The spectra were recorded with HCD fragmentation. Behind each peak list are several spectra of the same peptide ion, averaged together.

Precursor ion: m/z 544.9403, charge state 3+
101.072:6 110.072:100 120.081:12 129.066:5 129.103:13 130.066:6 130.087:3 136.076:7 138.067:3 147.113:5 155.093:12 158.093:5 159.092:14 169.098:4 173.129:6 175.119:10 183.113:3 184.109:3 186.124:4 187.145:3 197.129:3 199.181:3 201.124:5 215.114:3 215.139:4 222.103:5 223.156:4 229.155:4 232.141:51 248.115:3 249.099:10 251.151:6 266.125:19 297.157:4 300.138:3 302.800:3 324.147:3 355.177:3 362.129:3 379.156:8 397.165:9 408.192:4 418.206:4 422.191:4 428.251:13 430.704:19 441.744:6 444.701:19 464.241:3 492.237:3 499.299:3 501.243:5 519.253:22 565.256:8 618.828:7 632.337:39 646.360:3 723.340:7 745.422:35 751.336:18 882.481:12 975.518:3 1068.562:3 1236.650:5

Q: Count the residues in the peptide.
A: A total of 14 residues.

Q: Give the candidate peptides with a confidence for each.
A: HQMPAWHLITADGR
Reliability: firm, 99%
Runners-up: none

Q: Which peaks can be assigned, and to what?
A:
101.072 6 imm(Q)
110.072 100 imm(H)
120.081 12 unassigned
129.066 5 unassigned
129.103 13 unassigned
130.066 6 unassigned
130.087 3 unassigned
136.076 7 unassigned
138.067 3 unassigned
147.113 5 unassigned
155.093 12 unassigned
158.093 5 y1-NH3
159.092 14 imm(W)
169.098 4 int. PA
173.129 6 unassigned
175.119 10 y1
183.113 3 unassigned
184.109 3 unassigned
186.124 4 unassigned
187.145 3 int. IT-CO
197.129 3 int. IT-H2O
199.181 3 unassigned
201.124 5 unassigned
215.114 3 y2-NH3
215.139 4 int. IT
222.103 5 unassigned
223.156 4 int. HL-CO
229.155 4 unassigned
232.141 51 y2
248.115 3 b2-H2O
249.099 10 b2-NH3
251.151 6 int. HL
266.125 19 b2
297.157 4 unassigned
300.138 3 int. MPA
302.800 3 unassigned
324.147 3 int. WH
355.177 3 int. PAW
362.129 3 unassigned
379.156 8 b3-H2O
397.165 9 b3
408.192 4 unassigned
418.206 4 y4
422.191 4 unassigned
428.251 13 unassigned
430.704 19 unassigned
441.744 6 y8 2+
444.701 19 b7 2+
464.241 3 unassigned
492.237 3 b8-H2O 2+
499.299 3 unassigned
501.243 5 b8 2+
519.253 22 y5
565.256 8 b5
618.828 7 y11 2+
632.337 39 y6
646.360 3 unassigned
723.340 7 a6
745.422 35 y7
751.336 18 b6
882.481 12 y8
975.518 3 unassigned
1068.562 3 y9
1236.650 5 y11

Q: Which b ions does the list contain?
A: b2, b3, b5, b6, b7 and b8.